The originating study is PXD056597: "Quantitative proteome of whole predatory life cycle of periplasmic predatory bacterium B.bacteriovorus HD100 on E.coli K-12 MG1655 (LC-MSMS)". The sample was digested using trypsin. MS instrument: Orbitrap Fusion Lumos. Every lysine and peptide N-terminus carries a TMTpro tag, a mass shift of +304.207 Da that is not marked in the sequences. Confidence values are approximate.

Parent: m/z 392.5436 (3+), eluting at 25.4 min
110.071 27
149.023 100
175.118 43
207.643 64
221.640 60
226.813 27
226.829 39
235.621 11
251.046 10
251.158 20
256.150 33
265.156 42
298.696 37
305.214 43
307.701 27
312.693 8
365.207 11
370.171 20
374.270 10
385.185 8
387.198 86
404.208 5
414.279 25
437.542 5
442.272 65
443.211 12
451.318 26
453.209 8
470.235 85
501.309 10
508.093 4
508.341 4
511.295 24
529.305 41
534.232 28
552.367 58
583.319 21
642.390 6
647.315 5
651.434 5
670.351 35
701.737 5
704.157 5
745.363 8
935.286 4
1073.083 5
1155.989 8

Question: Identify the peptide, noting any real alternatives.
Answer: HSIM(ox)PDR
Probability: 0.98

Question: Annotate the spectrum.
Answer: {"110.071": "imm H", "175.118": "y1", "221.640": "b1²⁺", "256.150": "b2-H2O²⁺", "265.156": "b2²⁺", "305.214": "intact tag", "312.693": "b3-H2O²⁺", "370.171": "y3-NH3", "387.198": "y3", "414.279": "a1", "442.272": "b1", "470.235": "y4-CH4SO", "501.309": "a2", "511.295": "b2-H2O", "529.305": "b2", "534.232": "y4", "583.319": "y5-CH4SO", "642.390": "b3", "647.315": "y5", "670.351": "y6-CH4SO"}

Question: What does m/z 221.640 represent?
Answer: m/z 221.640 is assigned as b1²⁺, that is, the first residue (H), charge 2+.

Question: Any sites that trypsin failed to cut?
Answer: The peptide contains none.